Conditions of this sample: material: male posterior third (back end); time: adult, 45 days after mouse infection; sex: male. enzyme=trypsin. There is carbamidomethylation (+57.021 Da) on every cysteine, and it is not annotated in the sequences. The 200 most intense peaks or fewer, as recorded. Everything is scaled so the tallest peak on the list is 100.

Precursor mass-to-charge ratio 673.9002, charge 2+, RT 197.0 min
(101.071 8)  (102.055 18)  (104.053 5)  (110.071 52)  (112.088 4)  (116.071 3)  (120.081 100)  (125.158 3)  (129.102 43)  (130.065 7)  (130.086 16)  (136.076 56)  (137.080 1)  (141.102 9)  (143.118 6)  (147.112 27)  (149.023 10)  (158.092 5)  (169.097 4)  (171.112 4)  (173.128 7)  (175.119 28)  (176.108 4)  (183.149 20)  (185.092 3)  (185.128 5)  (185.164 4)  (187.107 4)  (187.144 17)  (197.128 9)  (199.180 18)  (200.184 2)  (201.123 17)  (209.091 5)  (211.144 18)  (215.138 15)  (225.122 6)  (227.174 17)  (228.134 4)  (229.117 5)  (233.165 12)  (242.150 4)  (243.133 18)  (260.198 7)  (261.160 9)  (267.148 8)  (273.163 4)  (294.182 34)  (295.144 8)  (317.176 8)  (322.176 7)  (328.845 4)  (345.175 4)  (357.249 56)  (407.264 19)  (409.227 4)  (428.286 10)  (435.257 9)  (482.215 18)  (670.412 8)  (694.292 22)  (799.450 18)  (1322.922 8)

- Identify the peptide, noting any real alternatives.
  (-17.03)-QPILLELEAPLK, firm

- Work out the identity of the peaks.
  147.112: y1 +K | 260.198: y2 +L | 357.249: y3 +P | 428.286: y4 +A | 670.412: y6 +LE | 799.450: y7 +E | 209.091: b2 +(-17.03)-QP | 322.176: b3 +I | 435.257: b4 +L | 129.102: y1-H2O | 130.086: y1-NH3 | 294.182: a3 | 407.264: a4 | 101.071: immonium Q | 102.055: immonium E

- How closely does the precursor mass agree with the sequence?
  The deviation from the calculated m/z of 673.9001 is +0.1 ppm.

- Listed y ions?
  y1, y2, y3, y4, y6 and y7.

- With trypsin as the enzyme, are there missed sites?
  Count: 0.

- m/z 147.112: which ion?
  At m/z 147.112: y1, corresponding to the last residue (K), charge 1+.